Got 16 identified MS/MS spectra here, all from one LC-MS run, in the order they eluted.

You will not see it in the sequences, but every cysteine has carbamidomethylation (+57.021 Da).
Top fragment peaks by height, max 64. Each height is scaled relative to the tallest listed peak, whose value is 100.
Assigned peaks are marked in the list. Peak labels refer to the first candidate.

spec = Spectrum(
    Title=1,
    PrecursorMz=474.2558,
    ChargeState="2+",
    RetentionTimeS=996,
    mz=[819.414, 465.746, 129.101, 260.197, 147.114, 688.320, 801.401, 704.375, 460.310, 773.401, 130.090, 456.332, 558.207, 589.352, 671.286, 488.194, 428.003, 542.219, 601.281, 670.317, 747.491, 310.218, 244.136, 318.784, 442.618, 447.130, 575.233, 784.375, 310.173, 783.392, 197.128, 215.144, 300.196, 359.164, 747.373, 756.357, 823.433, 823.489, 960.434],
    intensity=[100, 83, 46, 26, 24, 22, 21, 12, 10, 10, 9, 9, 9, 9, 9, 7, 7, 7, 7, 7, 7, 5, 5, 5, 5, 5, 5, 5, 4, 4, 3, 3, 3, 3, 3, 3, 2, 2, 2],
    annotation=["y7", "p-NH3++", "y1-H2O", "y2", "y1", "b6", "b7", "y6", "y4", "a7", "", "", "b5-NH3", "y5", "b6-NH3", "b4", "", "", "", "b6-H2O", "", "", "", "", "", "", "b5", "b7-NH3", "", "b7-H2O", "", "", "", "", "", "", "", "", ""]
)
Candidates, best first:
1. KDDESIIK - very strong
Molecular formula: C40H70N10O16; Calculated monoisotopic mass: 946.4971 Da; Explained intensity: 80%; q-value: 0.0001; Protein: Beta-galactosidase (CEY00_Acc12936, A0A2R6QUL1); Organism: Actinidia chinensis; Residues whose order the peaks leave open: none

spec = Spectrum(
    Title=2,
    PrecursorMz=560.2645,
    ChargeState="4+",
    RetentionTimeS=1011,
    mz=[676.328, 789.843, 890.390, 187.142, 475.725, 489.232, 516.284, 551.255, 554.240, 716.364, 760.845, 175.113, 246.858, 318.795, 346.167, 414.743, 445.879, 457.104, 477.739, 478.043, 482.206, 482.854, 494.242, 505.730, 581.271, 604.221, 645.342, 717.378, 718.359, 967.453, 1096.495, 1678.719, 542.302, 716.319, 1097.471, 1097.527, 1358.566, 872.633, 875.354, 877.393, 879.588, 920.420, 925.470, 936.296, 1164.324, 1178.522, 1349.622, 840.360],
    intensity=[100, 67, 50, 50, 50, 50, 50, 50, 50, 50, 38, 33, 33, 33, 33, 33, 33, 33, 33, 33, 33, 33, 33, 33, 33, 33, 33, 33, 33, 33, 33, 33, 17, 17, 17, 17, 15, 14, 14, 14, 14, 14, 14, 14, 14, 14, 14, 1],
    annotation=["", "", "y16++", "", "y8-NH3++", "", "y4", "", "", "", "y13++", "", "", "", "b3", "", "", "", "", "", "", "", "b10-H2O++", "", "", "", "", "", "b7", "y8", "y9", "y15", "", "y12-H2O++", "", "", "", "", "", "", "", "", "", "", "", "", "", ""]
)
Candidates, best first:
1. HAHITTGADTHEYSNSNLNR - strong
Molecular formula: C92H140N32O34; Calculated monoisotopic mass: 2237.0210 Da; Explained intensity: 27%; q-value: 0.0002; Protein: Polypyrimidine tract-binding protein (CEY00_Acc11604, A0A2R6R2N7); Organism: Actinidia chinensis; Residues whose order the peaks leave open: H1-H3, T6-G7, A8-H11, Y13-S16, N17-R20

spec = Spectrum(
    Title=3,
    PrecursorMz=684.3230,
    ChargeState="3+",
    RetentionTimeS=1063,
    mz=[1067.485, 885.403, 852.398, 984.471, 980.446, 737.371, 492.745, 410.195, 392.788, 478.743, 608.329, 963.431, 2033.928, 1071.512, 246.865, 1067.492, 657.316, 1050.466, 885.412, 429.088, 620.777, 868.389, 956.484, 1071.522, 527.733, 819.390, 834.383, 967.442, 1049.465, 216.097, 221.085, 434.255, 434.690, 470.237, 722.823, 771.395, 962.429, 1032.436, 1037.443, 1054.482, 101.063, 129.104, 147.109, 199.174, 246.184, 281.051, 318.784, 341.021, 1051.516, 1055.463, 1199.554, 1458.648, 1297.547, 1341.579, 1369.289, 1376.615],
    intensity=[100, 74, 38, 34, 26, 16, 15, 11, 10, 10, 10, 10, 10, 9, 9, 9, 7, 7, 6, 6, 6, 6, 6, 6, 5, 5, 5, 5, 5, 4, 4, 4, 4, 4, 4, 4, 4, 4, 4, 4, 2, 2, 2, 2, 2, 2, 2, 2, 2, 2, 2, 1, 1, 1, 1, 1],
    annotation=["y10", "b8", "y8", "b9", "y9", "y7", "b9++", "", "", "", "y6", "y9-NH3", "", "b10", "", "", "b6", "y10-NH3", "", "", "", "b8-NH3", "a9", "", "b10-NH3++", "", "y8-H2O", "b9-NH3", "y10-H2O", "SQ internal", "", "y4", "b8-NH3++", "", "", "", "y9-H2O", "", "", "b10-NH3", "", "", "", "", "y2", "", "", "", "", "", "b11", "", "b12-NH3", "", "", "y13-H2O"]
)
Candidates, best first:
1. KGDQLDNNVSQDESSSTVK - very strong
Molecular formula: C81H135N25O37; Calculated monoisotopic mass: 2049.9451 Da; Explained intensity: 75%; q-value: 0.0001; Protein: Brefeldin A-inhibited guanine nucleotide-exchange protein like (CEY00_Acc12914, A0A2R6QUJ2); Organism: Actinidia chinensis; Residues whose order the peaks leave open: K1-D6, S16-T17, V18-K19

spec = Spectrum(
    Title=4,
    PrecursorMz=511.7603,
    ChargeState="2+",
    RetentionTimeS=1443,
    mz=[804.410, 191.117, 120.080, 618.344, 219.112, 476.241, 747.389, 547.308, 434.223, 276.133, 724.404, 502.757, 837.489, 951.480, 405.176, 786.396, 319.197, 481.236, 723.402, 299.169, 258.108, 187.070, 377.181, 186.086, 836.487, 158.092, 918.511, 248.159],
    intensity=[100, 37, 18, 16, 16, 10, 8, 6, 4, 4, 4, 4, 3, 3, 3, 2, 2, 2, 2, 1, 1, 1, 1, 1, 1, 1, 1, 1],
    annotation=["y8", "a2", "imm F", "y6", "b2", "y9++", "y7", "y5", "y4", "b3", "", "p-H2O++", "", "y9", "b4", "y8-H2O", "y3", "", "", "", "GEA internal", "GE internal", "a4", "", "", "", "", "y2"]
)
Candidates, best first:
1. AFGEALDATK - very strong
Molecular formula: C45H71N11O16; Calculated monoisotopic mass: 1021.5080 Da; Explained intensity: 94%; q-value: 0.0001; Protein: Phosphoglycerate kinase (CEY00_Acc26271, A0A2R6PR00); Organism: Actinidia chinensis; Residues whose order the peaks leave open: T9-K10

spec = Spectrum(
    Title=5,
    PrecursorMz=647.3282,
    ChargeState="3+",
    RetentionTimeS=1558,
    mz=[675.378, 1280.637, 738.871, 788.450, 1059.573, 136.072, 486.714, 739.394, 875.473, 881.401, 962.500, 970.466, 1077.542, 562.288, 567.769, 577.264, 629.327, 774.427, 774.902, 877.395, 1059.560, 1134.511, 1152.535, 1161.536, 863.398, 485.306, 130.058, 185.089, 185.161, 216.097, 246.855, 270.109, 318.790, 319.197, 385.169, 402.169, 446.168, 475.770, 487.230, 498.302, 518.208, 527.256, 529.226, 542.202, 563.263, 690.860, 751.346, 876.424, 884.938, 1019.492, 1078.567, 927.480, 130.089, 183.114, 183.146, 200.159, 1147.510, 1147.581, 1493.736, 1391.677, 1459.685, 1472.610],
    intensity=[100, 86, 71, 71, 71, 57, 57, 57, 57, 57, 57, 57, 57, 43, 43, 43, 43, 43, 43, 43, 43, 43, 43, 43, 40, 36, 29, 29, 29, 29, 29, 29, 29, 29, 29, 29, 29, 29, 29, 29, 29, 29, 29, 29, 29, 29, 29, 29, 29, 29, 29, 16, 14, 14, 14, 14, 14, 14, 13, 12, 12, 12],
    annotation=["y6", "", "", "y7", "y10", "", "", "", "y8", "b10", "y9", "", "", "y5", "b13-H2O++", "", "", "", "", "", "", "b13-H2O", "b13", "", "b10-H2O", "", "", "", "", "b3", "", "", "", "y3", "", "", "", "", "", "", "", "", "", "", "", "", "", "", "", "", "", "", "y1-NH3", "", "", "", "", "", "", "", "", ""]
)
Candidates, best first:
1. SGAISHGPSSPSSLLQDTAK - strong
Molecular formula: C81H134N24O31; Calculated monoisotopic mass: 1938.9647 Da; Explained intensity: 31%; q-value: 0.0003; Protein: Ubiquitin carboxyl-terminal hydrolase (CEY00_Acc15854, A0A2R6QNS1); Organism: Actinidia chinensis; Residues whose order the peaks leave open: S1-A3, I4-S10, Q16-D17, T18-K20

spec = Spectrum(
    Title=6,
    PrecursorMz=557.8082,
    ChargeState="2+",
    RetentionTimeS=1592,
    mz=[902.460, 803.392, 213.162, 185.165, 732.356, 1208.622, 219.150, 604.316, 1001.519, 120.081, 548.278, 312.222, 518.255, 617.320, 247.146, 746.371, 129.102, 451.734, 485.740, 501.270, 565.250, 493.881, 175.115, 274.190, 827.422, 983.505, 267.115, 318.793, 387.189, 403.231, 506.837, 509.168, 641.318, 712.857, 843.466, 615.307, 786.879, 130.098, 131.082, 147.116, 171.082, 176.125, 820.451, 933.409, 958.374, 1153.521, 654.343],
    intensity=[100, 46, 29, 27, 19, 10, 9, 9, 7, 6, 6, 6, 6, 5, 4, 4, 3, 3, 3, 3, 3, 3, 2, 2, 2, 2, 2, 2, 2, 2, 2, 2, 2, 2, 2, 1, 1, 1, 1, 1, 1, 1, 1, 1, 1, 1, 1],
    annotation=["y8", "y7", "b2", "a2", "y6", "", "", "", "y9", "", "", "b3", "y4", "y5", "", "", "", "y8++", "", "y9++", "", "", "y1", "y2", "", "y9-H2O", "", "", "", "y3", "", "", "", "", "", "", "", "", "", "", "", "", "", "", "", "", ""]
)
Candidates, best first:
1. IVVADVDEVR - very strong
Molecular formula: C48H83N13O17; Calculated monoisotopic mass: 1113.6030 Da; Explained intensity: 74%; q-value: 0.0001; Residues whose order the peaks leave open: none

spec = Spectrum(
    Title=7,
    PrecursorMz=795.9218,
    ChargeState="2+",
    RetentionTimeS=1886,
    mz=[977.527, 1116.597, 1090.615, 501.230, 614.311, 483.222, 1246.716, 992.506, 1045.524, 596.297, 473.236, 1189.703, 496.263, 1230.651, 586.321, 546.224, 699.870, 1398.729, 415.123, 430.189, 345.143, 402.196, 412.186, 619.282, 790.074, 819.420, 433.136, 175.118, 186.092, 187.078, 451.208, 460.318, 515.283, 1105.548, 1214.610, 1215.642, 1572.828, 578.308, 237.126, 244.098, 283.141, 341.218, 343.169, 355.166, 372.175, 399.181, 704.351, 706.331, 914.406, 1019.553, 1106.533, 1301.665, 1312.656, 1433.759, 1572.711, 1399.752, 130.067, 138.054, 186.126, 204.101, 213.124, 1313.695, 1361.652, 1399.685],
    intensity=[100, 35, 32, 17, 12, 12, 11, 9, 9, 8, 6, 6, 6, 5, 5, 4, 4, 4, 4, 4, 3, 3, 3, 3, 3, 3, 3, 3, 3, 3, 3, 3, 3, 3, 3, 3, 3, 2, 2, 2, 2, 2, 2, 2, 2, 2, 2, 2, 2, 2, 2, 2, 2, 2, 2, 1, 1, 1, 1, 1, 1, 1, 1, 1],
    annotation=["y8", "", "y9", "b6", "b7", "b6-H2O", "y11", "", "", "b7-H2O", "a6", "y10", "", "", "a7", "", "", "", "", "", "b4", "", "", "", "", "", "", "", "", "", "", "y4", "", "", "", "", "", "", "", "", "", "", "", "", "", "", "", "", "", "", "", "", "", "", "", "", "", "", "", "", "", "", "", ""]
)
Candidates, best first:
1. ASGEGVIPQEYTLVK - strong
Molecular formula: C71H115N17O24; Calculated monoisotopic mass: 1589.8301 Da; Explained intensity: 56%; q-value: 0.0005; Protein: leucine--tRNA ligase (CEY00_Acc09768, A0A2R6R3Y6); Organism: Actinidia chinensis; Residues whose order the peaks leave open: A1-E4, P8-Y11, T12-K15

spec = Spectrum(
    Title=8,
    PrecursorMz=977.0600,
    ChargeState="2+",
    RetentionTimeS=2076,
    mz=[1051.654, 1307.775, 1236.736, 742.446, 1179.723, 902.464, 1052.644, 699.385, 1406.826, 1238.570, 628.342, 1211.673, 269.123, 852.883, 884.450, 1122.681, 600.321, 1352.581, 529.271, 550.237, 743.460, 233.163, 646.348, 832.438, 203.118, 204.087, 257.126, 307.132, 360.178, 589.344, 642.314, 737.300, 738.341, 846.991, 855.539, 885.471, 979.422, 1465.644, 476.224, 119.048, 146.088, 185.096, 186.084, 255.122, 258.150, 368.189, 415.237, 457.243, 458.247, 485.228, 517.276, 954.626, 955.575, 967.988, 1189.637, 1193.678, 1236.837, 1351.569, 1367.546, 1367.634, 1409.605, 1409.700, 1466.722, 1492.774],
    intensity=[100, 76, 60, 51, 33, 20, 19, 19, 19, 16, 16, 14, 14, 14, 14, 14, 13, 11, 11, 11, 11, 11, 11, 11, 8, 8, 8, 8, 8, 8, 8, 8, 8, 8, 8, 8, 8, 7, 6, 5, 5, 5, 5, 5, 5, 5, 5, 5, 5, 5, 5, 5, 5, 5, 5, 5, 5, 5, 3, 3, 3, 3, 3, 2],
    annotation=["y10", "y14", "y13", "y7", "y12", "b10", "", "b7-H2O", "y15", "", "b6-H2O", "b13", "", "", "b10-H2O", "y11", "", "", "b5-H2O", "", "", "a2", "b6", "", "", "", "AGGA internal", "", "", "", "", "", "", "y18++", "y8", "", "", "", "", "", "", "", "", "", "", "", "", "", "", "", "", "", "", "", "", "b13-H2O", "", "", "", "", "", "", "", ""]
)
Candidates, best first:
1. FIQGTVAGGAPVIPVSAQLK - strong
Molecular formula: C90H149N23O25; Calculated monoisotopic mass: 1952.1095 Da; Explained intensity: 60%; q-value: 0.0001; Protein: protein-synthesizing GTPase (CEY00_Acc22868, A0A2R6Q476); Organism: Actinidia chinensis; Residues whose order the peaks leave open: F1-I2, Q3-T5, P11-V12, P14-K20

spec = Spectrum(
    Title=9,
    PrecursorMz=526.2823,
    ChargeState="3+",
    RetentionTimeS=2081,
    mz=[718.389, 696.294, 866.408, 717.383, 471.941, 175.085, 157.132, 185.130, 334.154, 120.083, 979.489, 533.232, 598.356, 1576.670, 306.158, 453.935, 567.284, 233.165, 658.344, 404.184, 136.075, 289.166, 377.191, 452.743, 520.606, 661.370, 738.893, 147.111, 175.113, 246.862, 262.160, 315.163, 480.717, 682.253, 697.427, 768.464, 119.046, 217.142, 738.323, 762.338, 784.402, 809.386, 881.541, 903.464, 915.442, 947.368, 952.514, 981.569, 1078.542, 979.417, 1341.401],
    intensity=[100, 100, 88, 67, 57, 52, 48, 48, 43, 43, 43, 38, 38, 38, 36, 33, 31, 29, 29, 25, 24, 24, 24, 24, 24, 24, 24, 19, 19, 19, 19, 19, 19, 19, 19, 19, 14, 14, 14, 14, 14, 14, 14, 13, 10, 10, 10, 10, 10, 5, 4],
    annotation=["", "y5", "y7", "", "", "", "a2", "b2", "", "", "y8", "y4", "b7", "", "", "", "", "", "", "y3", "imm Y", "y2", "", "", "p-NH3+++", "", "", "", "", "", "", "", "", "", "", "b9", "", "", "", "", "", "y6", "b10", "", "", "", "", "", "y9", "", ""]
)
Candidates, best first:
1. AIVSGAVLGIYEDNR - very strong
Molecular formula: C69H113N19O23; Calculated monoisotopic mass: 1575.8257 Da; Explained intensity: 37%; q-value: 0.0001; Protein: Leucine aminopeptidase (CEY00_Acc00702, A0A2R6S1L5); Organism: Actinidia chinensis; Residues whose order the peaks leave open: A1-I2, V3-A6, N14-R15

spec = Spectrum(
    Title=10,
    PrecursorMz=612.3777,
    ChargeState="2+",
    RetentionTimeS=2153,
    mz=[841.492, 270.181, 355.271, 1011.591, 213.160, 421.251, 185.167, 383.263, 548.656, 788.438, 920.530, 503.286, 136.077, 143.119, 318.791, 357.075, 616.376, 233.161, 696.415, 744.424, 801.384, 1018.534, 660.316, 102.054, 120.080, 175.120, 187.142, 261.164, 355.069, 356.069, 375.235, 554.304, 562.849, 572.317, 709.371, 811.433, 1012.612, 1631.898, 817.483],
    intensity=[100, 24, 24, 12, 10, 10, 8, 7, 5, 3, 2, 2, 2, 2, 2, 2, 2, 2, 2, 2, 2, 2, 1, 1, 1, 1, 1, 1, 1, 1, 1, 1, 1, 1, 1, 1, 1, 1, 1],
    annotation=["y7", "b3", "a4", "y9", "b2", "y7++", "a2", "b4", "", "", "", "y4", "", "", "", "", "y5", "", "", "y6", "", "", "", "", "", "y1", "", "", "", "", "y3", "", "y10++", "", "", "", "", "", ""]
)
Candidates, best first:
1. VLGIPQIQSLR - very strong
Molecular formula: C55H98N16O15; Calculated monoisotopic mass: 1222.7398 Da; Explained intensity: 83%; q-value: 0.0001; Protein: 26S proteasome non-ATPase regulatory subunit 13 A like (CEY00_Acc20972, A0A2R6Q5Y7); Organism: Actinidia chinensis; Residues whose order the peaks leave open: S9-L10

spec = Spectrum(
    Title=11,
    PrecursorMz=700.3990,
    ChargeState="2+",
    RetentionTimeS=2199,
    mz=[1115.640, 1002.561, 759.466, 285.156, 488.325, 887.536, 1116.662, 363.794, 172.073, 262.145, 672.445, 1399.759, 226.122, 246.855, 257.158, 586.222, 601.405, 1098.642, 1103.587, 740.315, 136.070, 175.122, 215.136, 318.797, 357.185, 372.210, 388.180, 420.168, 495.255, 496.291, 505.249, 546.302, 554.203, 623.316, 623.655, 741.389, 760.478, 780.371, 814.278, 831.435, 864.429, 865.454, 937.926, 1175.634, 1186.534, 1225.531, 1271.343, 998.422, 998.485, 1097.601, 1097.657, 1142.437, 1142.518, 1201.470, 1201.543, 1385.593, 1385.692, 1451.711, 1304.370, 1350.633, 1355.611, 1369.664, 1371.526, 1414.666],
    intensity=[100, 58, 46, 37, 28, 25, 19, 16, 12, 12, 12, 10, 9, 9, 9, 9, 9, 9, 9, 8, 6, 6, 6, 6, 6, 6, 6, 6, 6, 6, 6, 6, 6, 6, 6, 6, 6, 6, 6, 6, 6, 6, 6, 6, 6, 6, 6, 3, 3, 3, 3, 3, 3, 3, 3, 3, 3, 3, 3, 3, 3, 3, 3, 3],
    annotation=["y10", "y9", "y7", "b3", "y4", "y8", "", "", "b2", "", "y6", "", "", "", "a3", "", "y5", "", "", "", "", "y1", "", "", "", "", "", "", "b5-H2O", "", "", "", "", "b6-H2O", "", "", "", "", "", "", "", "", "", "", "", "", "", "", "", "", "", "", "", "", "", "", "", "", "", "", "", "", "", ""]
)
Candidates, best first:
1. NGILDQSAILLSR - very strong
Molecular formula: C60H106N18O20; Calculated monoisotopic mass: 1398.7831 Da; Explained intensity: 53%; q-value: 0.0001; Protein: Galacturonokinase (CEY00_Acc33203, A0A2R6P4L1); Organism: Actinidia chinensis; Residues whose order the peaks leave open: N1-G2, L10-S12

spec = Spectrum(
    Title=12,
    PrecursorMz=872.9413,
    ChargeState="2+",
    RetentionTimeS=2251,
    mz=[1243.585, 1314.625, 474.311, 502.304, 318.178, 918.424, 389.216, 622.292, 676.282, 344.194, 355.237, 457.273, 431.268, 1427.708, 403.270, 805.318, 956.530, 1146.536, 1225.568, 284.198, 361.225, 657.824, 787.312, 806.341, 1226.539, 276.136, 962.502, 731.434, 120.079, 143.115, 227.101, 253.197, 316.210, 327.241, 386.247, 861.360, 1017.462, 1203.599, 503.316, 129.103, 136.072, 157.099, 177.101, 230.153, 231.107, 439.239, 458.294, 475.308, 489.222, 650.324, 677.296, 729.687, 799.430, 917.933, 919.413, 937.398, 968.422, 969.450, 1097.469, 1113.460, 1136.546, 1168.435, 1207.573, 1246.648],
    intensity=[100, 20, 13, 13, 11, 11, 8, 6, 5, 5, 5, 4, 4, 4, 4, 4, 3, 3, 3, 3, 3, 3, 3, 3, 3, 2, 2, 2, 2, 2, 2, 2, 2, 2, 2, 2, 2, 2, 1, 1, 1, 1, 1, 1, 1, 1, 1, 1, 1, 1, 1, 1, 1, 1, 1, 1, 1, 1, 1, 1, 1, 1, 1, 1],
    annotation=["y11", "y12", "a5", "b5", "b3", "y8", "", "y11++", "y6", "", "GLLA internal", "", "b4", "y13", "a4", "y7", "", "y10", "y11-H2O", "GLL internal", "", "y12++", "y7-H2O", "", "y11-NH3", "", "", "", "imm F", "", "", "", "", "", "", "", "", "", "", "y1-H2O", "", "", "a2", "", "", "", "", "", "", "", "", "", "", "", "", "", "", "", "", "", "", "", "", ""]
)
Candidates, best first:
1. FGLLAPEVLEGNNDEK - strong
Molecular formula: C77H121N19O27; Calculated monoisotopic mass: 1743.8679 Da; Explained intensity: 75%; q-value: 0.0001; Protein: Myosin-9 like (CEY00_Acc16434, A0A2R6QJ76); Organism: Actinidia chinensis; Residues whose order the peaks leave open: F1-L3, E7-V8, G11-K16

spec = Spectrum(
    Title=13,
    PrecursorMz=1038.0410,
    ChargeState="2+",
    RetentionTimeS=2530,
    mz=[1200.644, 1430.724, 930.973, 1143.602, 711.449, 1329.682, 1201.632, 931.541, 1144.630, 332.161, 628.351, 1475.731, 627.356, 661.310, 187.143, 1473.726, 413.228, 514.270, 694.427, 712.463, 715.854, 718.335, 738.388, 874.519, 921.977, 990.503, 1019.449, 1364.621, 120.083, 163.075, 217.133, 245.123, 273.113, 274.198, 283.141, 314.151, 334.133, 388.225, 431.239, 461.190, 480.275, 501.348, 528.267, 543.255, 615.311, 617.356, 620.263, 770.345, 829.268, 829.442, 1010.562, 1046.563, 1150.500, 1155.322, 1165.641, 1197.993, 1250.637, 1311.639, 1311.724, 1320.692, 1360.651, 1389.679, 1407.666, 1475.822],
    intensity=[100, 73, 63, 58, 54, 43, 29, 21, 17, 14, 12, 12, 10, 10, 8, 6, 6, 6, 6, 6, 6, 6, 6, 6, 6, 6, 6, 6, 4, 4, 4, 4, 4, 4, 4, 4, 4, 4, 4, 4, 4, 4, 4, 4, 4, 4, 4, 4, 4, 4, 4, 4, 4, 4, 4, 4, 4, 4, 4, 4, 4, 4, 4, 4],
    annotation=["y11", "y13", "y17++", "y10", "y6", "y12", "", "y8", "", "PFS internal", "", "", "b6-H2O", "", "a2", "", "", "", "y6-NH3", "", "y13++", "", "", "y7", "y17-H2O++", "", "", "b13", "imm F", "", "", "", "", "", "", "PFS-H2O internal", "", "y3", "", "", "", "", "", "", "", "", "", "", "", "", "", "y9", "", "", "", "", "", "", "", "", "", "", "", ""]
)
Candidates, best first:
1. TLPFSVTEGPDGYPLINVR - very strong
Molecular formula: C95H147N23O29; Calculated monoisotopic mass: 2074.0735 Da; Explained intensity: 65%; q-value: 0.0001; Protein: Heat shock 70 protein (CEY00_Acc17793, A0A2R6QFT0); Organism: Actinidia chinensis; Residues whose order the peaks leave open: T1-L2, P3-V6, P14-I16, N17-R19

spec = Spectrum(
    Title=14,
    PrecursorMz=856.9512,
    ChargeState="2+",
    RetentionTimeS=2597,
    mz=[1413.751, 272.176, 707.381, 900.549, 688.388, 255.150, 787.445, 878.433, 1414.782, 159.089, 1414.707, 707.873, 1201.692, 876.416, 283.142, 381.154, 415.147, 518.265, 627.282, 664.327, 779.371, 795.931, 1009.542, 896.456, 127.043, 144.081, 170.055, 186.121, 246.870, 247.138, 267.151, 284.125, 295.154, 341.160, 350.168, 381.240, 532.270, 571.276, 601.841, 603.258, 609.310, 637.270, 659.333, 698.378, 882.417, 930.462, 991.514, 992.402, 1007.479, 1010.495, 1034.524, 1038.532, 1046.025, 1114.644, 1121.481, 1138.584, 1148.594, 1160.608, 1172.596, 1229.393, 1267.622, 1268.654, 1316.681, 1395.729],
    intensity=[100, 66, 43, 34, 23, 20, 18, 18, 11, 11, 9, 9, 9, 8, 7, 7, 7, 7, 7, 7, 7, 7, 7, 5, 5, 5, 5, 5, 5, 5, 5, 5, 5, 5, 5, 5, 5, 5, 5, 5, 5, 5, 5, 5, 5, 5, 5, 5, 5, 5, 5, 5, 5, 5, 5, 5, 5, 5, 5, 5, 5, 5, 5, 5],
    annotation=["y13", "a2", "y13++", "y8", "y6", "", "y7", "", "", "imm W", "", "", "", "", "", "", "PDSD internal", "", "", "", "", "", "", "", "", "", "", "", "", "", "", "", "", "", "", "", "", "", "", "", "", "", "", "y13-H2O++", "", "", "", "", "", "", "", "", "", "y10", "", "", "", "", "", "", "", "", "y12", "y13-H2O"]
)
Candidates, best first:
1. WIPDSDVIVGLIEEK - strong
Molecular formula: C79H125N17O25; Calculated monoisotopic mass: 1711.9033 Da; Explained intensity: 51%; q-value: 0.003; Residues whose order the peaks leave open: W1-I2, D4-S5, D6-V7, G10-K15

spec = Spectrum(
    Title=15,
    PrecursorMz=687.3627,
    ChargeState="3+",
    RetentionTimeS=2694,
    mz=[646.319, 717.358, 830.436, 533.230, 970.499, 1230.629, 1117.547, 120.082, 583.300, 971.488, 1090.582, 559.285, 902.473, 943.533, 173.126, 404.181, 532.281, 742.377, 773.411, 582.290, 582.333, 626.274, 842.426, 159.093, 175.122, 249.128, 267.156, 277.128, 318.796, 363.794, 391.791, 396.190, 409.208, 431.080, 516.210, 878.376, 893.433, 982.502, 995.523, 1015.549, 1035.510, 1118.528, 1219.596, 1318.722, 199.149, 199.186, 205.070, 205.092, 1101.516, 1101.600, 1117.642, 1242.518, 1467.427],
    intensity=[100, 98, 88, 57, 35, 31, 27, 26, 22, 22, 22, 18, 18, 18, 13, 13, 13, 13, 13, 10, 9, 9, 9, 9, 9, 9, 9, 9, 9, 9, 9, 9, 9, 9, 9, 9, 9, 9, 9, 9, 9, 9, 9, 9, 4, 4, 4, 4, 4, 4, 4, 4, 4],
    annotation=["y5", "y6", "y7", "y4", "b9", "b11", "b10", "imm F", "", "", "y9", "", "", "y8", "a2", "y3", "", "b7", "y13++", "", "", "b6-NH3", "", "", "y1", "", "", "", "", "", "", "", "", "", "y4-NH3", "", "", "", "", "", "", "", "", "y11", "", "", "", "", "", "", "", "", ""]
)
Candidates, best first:
1. SLQEGQVVEFLIALENDR - very strong
Molecular formula: C90H146N24O31; Calculated monoisotopic mass: 2059.0586 Da; Explained intensity: 65%; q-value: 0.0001; Protein: Glycine-rich protein (CEY00_Acc05218, A0A2R6RIS9); Organism: Actinidia chinensis; Residues whose order the peaks leave open: S1-G5, Q6-V7, V8-E9, N16-D17

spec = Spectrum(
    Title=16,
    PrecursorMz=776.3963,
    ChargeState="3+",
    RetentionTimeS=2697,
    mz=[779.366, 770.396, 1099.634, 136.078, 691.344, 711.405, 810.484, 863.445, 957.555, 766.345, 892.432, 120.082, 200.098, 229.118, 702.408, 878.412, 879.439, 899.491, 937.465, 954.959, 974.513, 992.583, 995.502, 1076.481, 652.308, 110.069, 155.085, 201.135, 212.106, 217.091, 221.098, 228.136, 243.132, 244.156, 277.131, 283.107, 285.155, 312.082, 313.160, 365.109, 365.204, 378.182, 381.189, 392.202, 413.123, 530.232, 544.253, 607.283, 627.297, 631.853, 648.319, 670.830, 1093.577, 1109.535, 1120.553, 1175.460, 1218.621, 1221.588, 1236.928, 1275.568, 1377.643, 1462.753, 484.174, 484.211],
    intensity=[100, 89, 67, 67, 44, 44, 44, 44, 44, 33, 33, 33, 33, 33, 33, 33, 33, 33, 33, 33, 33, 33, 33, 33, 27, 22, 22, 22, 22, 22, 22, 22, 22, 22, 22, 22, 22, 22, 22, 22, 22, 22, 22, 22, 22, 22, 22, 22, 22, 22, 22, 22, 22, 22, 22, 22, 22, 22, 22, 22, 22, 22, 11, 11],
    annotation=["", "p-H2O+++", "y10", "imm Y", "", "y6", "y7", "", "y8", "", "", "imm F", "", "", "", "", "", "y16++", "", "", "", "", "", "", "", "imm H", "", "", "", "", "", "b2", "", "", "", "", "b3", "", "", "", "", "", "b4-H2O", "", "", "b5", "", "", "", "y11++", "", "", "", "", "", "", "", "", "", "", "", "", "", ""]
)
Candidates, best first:
1. QVGNMYTASLYAAFVSLIHNK - strong
Molecular formula: C106H163N27O30S; Calculated monoisotopic mass: 2326.1780 Da; Explained intensity: 29%; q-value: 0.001; Residues whose order the peaks leave open: Q1-V2, N4-M5, Y6-L10, S16-K21

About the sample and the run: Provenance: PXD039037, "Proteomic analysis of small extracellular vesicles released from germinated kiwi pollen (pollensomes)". Taxonomy: Actinidia chinensis. Extracellular vesicles (pollensomes) were isolated from the medium of kiwi pollen germinated in vitro and profiled by proteomics. The aim was to characterise the vesicle proteome and its markers such as ALIX homolog. EVs pelleted by ultracentrifugation (100000 g) from germination medium, lysed in RIPA, S-trap trypsin digestion, RP-HPLC (C18 microflow) on TripleTOF 6600+, data-dependent acquisition (Top 30). Enzyme used for proteolysis: trypsin. Mass spectrometer used: TripleTOF 6600.